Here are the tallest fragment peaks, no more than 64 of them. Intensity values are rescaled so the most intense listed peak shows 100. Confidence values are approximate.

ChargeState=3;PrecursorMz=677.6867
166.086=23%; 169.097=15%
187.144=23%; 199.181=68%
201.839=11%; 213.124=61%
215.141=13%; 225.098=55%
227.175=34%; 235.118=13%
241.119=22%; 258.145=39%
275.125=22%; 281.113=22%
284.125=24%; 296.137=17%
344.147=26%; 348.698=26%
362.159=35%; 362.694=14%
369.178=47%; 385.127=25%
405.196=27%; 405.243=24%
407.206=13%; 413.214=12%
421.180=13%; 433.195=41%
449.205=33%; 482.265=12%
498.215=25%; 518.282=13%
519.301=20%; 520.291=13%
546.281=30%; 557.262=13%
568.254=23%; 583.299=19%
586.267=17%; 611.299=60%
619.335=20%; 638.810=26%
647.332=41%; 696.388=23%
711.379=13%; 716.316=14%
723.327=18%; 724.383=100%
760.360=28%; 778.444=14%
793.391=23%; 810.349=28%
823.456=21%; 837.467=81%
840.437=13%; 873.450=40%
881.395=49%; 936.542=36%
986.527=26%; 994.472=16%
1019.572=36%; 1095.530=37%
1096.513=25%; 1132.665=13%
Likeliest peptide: LLSHC[+57.0215]LLVTLASHHPADF (99%)
Modified residues: carbamidomethylation on C5; Calculated mass: 2030.0408 Da; Precursor error: -1.2 ppm; Explained intensity: 59%; Backbone bonds with an ion: 13 of 17; Residues the ladder does not order: S3-C5, P15-A16
Interpreted peaks: 724.38 -> b6, 837.47 -> b7, 199.18 -> a2, 611.30 -> b5, 225.10 -> internal SH, 881.40 -> y8, 433.20 -> internal ASHH, 1095.53 -> y10, 936.54 -> b8, 1019.57 -> b9-H2O, 362.16 -> y6++, 227.18 -> b2, 449.21 -> y4, 810.35 -> y7, 385.13 -> internal SHC[+57.0215], 498.22 -> internal LSHC[+57.0215], 284.13 -> internal PAD, 187.14 -> internal TL-CO, 568.25 -> y5-H2O, 696.39 -> a6, 166.09 -> y1, 275.13 -> internal HH, 281.11 -> y2, 519.30 -> b9++, 723.33 -> y6, 586.27 -> y5, 296.14 -> internal ASH, 994.47 -> y9, 169.10 -> internal PA, 362.69 -> b6++, 1132.67 -> b10-H2O, 235.12 -> internal HP, 215.14 -> internal TL

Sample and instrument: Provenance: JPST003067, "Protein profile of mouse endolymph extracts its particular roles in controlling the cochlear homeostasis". The sample originates from Mus musculus. Conditions of this sample: strain: C57BL/6J. The sample was digested using trypsin. The measurements were made on Q Exactive.